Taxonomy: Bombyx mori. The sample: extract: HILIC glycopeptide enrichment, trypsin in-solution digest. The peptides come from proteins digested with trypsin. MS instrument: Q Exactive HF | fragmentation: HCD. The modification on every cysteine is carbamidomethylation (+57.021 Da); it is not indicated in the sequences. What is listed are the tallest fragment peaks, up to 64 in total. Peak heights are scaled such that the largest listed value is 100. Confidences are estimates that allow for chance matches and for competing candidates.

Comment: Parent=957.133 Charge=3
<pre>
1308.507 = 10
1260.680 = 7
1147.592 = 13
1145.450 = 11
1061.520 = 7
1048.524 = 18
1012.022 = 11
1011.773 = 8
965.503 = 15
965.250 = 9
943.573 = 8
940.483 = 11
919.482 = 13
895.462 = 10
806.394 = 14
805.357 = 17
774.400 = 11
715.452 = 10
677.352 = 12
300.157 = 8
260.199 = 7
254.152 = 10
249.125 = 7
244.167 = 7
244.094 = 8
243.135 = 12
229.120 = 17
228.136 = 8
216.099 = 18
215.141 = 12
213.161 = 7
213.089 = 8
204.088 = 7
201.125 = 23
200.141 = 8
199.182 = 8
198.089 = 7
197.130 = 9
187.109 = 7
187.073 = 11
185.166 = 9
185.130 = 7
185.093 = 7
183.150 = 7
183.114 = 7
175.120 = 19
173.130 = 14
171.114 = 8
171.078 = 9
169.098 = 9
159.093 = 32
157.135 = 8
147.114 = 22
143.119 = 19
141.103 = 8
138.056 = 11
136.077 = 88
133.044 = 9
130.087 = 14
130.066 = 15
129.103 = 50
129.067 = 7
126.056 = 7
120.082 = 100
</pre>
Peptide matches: no reliable match
Precursor neutral mass: 2868.377 Da